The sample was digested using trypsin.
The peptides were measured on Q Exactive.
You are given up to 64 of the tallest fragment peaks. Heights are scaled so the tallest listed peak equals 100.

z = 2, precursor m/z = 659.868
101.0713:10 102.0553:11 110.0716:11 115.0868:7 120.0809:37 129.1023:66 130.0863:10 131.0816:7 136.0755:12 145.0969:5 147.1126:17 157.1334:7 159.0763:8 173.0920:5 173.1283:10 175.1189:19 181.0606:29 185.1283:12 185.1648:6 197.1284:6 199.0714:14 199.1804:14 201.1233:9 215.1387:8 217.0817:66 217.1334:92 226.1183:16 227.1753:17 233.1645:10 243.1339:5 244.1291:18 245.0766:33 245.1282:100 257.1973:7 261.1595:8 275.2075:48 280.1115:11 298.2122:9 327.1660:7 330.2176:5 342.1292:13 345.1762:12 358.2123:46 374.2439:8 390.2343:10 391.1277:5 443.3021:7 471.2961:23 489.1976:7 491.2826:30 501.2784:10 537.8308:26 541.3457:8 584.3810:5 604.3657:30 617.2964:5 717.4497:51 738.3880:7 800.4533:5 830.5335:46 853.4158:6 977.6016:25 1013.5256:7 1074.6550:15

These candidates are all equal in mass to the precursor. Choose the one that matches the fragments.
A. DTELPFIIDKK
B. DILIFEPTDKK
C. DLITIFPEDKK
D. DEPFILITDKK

Select D (DEPFILITDKK).

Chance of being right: 99%
Identified fragments:
  217.0817 a2
  129.1023 y1-H2O
  717.4497 y6
  275.2075 y2
  830.5335 y7
  358.2123 int. PFI
  120.0809 imm F
  245.0766 b2
  491.2826 y4
  604.3657 y5
  537.8308 y9++
  977.6016 y8
  471.2961 int. PFIL
  147.1126 y1
  1074.6550 y9
  342.1292 b3
  345.1762 int. TDK
  102.0553 imm E
  390.2343 y3
  130.0863 y1-NH3
  374.2439 int. FIL
  489.1976 b4
  257.1973 y2-H2O
  327.1660 int. TDK-H2O
  584.3810 int. PFILI